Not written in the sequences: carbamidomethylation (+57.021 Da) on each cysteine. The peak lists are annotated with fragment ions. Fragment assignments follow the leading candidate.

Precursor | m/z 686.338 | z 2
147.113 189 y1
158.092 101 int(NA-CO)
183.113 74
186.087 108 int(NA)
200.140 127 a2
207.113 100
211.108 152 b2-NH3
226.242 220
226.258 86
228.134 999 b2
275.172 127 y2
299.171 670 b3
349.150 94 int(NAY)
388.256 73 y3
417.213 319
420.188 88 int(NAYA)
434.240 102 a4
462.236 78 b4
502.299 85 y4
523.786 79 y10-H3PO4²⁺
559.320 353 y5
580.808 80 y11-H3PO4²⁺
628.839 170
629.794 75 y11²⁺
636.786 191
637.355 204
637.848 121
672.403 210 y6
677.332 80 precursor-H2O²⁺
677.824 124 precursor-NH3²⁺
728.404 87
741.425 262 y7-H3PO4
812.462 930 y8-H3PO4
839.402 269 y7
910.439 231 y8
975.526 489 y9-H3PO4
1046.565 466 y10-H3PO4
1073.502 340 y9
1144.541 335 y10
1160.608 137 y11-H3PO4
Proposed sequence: INAYAS[Phospho]LGNLQK
Chance of being right: 99%
Modifications: phosphorylation on S6
Elemental formula: C57H95N16O21P
Monoisotopic mass: 1370.6595 Da
Explained intensity: 83%
Cleavages seen: 11 of 11
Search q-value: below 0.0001

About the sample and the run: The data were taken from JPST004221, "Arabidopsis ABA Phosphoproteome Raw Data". The sample was prepared from Arabidopsis thaliana. Experimental condition: strain: Col-0; genotype: wild type; material: root; treatment: abscisic acid (ABA); dose: 50 µM; time: 0 min; extract: phosphopeptide enrichment (HAMMOC). Proteolytic enzyme: trypsin. Mass spectrometer: Q Exactive. Fragmentation method: HCD.